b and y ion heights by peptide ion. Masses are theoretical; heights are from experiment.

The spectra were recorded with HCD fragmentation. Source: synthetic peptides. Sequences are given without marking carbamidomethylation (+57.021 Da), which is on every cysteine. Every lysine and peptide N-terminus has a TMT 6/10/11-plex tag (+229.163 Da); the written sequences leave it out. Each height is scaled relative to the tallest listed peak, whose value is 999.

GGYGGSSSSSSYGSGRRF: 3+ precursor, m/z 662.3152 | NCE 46
287.192|117 [b1]
322.187|143 [y2]
340.185|39 [y6²⁺]
344.213|350 [b2]
421.717|52 [y7²⁺]
465.233|39 [y8²⁺]
478.288|52 [y3]
507.276|532 [b3]
508.749|26 [y9²⁺]
564.298|597 [b4]
595.781|52 [y11²⁺]
621.319|999 [b5]
679.363|117 [y6]
708.351|610 [b6]
739.835|39 [y15²⁺]
795.383|272 [b7]
832.379|39 [b16²⁺]
882.415|156 [b8]
969.448|91 [b9]
1056.479|52 [b10]
1143.512|39 [b11]

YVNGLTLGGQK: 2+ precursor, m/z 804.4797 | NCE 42
366.234|40 [y5²⁺]
376.276|659 [y1]
393.234|999 [b1]
492.302|340 [b2]
504.334|120 [y2]
561.356|210 [y3]
606.345|350 [b3]
618.377|529 [y4]
663.366|400 [b4]
731.461|240 [y5]
776.450|320 [b5]
832.509|210 [y6]
877.498|180 [b6]
945.593|40 [y7]
990.582|40 [b7]
1002.615|70 [y8]
1047.604|60 [b8]
1116.657|70 [y9]
1215.726|70 [y10]

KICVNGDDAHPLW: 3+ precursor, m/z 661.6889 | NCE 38
205.097|70 [y1]
294.218|30 [b1²⁺]
318.181|100 [y2]
350.760|20 [b2²⁺]
415.234|80 [y3]
430.775|70 [b3²⁺]
480.309|40 [b4²⁺]
537.331|60 [b5²⁺]
565.841|30 [b6²⁺]
587.428|40 [b1]
623.355|140 [b7²⁺]
680.868|999 [b8²⁺]
700.512|20 [b2]
716.387|480 [b9²⁺]
784.916|30 [b10²⁺]
860.543|10 [b3]
959.611|10 [b4]
1073.654|10 [b5]
1245.703|10 [b7]
1360.729|50 [b8]
1431.767|30 [b9]

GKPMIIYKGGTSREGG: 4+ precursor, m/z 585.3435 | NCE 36
133.061|217 [y2]
287.192|145 [b1]
322.728|999 [b2²⁺]
436.775|565 [b4²⁺]
493.317|825 [b5²⁺]
539.296|246 [y9²⁺]
540.349|550 [b8³⁺]
549.859|637 [b6²⁺]
559.356|145 [b9³⁺]
578.363|304 [b10³⁺]
612.046|290 [b11³⁺]
620.828|290 [y10²⁺]
631.391|232 [b7²⁺]
641.056|319 [b12³⁺]
677.370|434 [y11²⁺]
684.727|145 [y15³⁺]
720.327|478 [y8]
733.912|246 [y12²⁺]
847.958|565 [y14²⁺]
1098.711|72 [b6]

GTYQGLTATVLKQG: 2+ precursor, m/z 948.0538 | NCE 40
287.192|440 [b1]
388.239|979 [b2]
551.303|709 [b3]
561.356|789 [y3]
674.440|769 [y4]
679.361|989 [b4]
736.383|999 [b5]
773.508|290 [y5]
846.508|330 [b12²⁺]
849.467|729 [b6]
874.556|380 [y6]
945.593|190 [y7]
950.514|539 [b7]
1021.552|509 [b8]
1046.641|280 [y8]
1122.599|519 [b9]
1159.725|110 [y9]
1216.746|190 [y10]
1221.668|230 [b10]
1334.752|170 [b11]

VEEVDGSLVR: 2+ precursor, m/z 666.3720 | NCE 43
175.119|879 [y1]
274.187|90 [y2]
329.239|260 [b1]
387.271|50 [y3]
458.281|230 [b2]
474.303|30 [y4]
531.325|999 [y5]
587.324|340 [b3]
646.352|40 [y6]
686.392|120 [b4]
745.420|70 [y7]
801.419|220 [b5]
858.441|130 [b6]
874.463|70 [y8]
945.473|190 [b7]
1003.505|70 [y9]
1058.557|30 [b8]

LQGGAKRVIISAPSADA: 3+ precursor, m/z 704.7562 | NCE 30
205.082|956 [y2]
276.119|174 [y3]
343.254|217 [b1]
363.151|87 [y4]
460.204|999 [y5]
471.313|87 [b2]
507.329|43 [b6²⁺]
528.334|217 [b3]
531.241|87 [y6]
585.380|87 [b7²⁺]
634.914|43 [b8²⁺]
691.456|217 [b9²⁺]
747.998|217 [b10²⁺]
791.514|521 [b11²⁺]
827.032|912 [b12²⁺]
885.507|130 [y16²⁺]
919.075|434 [b14²⁺]
954.593|217 [b15²⁺]
1012.107|43 [b16²⁺]

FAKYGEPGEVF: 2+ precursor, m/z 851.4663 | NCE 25
166.086|10 [y1]
265.155|30 [y2]
377.239|40 [b1]
448.276|20 [b2]
513.313|10 [b5²⁺]
548.271|340 [y5]
577.834|460 [b6²⁺]
626.361|60 [b7²⁺]
654.871|60 [b8²⁺]
719.393|919 [b9²⁺]
768.927|999 [b10²⁺]
805.534|30 [b3]
968.597|30 [b4]
1025.618|10 [b5]
1154.661|270 [b6]
1254.657|20 [y9]
1325.694|20 [y10]
1437.778|20 [b9]

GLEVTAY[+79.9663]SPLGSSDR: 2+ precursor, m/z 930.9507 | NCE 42
175.119|859 [y1]
287.192|579 [b1]
290.146|80 [y2]
377.178|100 [y3]
400.276|390 [b2]
464.210|100 [y4]
521.231|320 [y5]
529.318|999 [b3]
628.387|380 [b4]
634.315|40 [y6]
729.434|320 [b5]
731.368|170 [y7]
800.472|290 [b6]
818.400|70 [y8]
1043.501|90 [b7]
1061.430|30 [y9]
1130.533|50 [b8]
1132.467|40 [y10]
1233.515|50 [y11]
1332.583|20 [y12]
1686.782|20 [b14]

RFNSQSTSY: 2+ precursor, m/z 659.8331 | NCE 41
182.081|999 [y1]
269.113|699 [y2]
367.711|280 [b4²⁺]
386.271|260 [b1]
431.740|839 [b5²⁺]
475.256|649 [b6²⁺]
525.780|260 [b7²⁺]
533.340|100 [b2]
569.296|160 [b8²⁺]
647.383|190 [b3]
734.415|450 [b4]
862.473|340 [b5]
949.505|170 [b6]
1050.553|60 [b7]

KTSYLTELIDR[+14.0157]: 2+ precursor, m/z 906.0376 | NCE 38
189.135|999 [y1]
304.162|50 [y2]
417.246|20 [y3]
526.331|90 [b5²⁺]
530.330|180 [y4]
576.855|170 [b6²⁺]
587.428|230 [b1]
641.376|769 [b7²⁺]
659.372|30 [y5]
688.476|50 [b2]
697.918|360 [b8²⁺]
754.460|80 [b9²⁺]
760.420|40 [y6]
775.508|60 [b3]
811.974|160 [b10²⁺]
873.504|50 [y7]
938.571|90 [b4]
1036.567|30 [y8]
1051.655|90 [b5]
1123.599|80 [y9]
1152.703|50 [b6]
1224.647|140 [y10]
1281.745|160 [b7]
1394.830|80 [b8]
1507.914|20 [b9]
1622.941|190 [b10]

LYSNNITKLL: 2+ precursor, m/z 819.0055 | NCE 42
343.254|999 [b1]
506.318|380 [b2]
593.350|210 [b3]
602.444|260 [y3]
696.916|220 [b8²⁺]
703.492|390 [y4]
707.393|300 [b4]
753.458|30 [b9²⁺]
816.576|110 [y5]
821.435|649 [b5]
930.619|80 [y6]
934.520|270 [b6]
1035.567|160 [b7]
1044.661|80 [y7]
1131.693|110 [y8]
1294.757|80 [y9]

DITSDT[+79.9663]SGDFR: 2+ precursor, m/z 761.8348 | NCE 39
175.119|210 [y1]
322.187|999 [y2]
345.197|410 [b1]
437.214|20 [y3]
458.281|110 [b2]
494.236|20 [y4]
559.329|100 [b3]
581.268|70 [y5]
646.361|50 [b4]
761.388|100 [b5]